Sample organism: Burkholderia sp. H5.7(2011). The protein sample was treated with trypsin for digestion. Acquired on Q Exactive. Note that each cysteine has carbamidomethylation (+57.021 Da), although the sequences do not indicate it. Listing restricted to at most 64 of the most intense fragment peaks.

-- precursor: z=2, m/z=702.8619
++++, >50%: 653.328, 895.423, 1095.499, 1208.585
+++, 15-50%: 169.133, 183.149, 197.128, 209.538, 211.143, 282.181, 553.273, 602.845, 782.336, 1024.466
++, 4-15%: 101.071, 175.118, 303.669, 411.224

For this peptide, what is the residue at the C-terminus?
The residue is arginine (R).

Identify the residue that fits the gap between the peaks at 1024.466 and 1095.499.
The peaks are 71.033 apart, matching alanine (A) with residue mass 71.037.

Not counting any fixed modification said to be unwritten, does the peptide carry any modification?
No reportable modification.

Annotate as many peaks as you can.
immonium Q 101.071
a2 169.133
y1 175.118
PL-28 internal 183.149
b2 197.128
PL internal 211.143
PLA internal 282.181
PLAE internal 411.224
y4 553.273
y11^2 653.328
y6 782.336
y7 895.423
y8 1024.466
y9 1095.499
y10 1208.585

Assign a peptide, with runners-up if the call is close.
VPLAELNDYQSR
Est. probability: 0.99